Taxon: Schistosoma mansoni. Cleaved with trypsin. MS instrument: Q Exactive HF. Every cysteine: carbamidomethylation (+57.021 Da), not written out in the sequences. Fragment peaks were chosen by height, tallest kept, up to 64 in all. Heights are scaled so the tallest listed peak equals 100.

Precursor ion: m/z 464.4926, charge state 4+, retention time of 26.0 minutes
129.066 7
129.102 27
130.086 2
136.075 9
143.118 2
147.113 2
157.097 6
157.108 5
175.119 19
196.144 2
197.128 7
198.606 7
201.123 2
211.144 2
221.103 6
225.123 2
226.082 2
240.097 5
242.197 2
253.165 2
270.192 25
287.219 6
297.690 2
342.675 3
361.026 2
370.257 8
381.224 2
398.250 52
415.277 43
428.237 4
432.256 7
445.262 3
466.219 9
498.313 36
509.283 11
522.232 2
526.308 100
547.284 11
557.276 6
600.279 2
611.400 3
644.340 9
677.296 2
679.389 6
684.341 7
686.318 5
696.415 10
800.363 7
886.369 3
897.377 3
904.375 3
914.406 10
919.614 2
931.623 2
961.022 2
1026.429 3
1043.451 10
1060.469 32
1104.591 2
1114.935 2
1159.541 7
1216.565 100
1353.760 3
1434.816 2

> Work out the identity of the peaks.
175.119,y1+ +R
445.262,y3+ +NR
466.219,y7++
1060.469,y8+ +E
1159.541,y9+ +V
1216.565,y10+ +G
270.192,b2+ +RL
398.250,b3+ +Q
526.308,b4+ +Q
696.415,b6+ +IG
157.108,y1-H2O+
428.237,y3-NH3+
557.276,y4-NH3+
686.318,y5-NH3+
800.363,y6-NH3+
914.406,y7-NH3+
1043.451,y8-NH3+
522.232,y8-NH3++
600.279,y10-NH3++
253.165,b2-NH3+
381.224,b3-NH3+
509.283,b4-NH3+
679.389,b6-NH3+
242.197,a2+
370.257,a3+
498.313,a4+
129.102,internal GV-CO
157.097,internal GV

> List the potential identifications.
RLQQIGVENNEENRR
Confidence: 99%

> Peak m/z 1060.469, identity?
It is y8+ at m/z 1060.469: the last 8 residues (ENNEENRR), charge 1+.